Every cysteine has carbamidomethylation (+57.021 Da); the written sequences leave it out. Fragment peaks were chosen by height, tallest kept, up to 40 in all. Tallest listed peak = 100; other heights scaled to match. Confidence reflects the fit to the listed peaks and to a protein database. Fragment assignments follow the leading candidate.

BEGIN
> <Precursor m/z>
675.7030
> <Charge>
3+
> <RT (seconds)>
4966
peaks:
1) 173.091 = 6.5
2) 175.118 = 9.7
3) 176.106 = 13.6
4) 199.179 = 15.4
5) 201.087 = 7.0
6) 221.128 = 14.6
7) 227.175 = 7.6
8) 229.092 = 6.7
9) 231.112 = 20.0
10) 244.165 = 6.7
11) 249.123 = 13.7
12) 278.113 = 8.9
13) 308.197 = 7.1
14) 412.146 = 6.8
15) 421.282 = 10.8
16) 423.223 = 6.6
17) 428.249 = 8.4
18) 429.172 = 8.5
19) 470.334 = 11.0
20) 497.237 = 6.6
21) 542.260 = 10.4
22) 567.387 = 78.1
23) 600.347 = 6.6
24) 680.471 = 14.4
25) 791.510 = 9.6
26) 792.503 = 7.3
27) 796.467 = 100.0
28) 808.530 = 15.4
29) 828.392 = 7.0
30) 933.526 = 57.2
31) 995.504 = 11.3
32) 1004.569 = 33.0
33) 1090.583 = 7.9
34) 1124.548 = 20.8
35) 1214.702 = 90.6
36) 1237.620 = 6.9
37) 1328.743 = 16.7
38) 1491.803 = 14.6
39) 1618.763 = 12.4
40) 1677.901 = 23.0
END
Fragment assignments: 175.118 y1 | 600.347 y5 | 796.467 y7 | 933.526 y8 | 1004.569 y9 | 1214.702 y11 | 1328.743 y12 | 1491.803 y13 | 1677.901 y15 | 249.123 b2 | 231.112 b2-H2O | 221.128 a2 | 278.113 int YN
Best candidate: FTVSVYNPLAHPVTQPVR - 0.99
Modified residues: none; Elemental formula: C94H145N25O25; Calculated monoisotopic mass: 2024.0843 Da; Precursor mass error: +1.4 ppm; Explained intensity: 55%; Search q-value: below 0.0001; Protein: Glycoside hydrolase family 38 central domain-containing protein (g.41821, A0A1B6ERN5); Order taken from the database: F1-T2, S4-V5, P8-L9, P12-V13, T14-V17

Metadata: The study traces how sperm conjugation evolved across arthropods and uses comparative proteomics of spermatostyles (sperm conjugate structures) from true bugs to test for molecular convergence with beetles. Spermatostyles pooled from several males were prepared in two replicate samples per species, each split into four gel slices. The sample: organism: Cuerna striata; material: spermatostyles (pooled from several males); extract: SDS-PAGE gel slice, in-gel tryptic digest; fraction: gel slice 2. The peptides come from proteins digested with trypsin. What were the spectra measured on? Orbitrap Fusion Lumos.